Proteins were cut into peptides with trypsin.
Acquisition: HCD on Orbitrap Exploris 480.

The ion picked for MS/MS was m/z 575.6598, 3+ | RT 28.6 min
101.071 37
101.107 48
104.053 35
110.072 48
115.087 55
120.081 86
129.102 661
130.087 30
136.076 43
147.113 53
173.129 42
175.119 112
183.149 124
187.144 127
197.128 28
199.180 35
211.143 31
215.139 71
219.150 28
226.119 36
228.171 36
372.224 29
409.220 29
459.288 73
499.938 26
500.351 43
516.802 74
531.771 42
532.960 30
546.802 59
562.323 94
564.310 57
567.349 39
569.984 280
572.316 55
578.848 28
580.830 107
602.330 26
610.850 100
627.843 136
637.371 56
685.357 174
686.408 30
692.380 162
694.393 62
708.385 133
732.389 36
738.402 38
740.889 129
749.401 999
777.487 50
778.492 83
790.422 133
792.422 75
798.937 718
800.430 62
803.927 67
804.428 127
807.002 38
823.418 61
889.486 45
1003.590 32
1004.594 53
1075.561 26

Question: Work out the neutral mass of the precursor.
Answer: It comes to 1723.958 Da, via (m/z − 1.00728) × 3.

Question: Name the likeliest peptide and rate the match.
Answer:
  KVNYKLRDWLFSR [confident, 99%]

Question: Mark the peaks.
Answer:
101.107 → a1
120.081 → immonium F
136.076 → immonium Y
175.119 → y1
211.143 → b2-NH3
228.171 → b2
409.220 → y3
499.938 → y11³⁺
532.960 → y12³⁺
546.802 → y8²⁺
569.984 → precursor-NH3³⁺
602.330 → b9²⁺
610.850 → y9²⁺
692.380 → y10²⁺
708.385 → y5
740.889 → y11-NH3²⁺
749.401 → y11²⁺
790.422 → y12-NH3²⁺
798.937 → y12²⁺
823.418 → y6
1075.561 → y8-NH3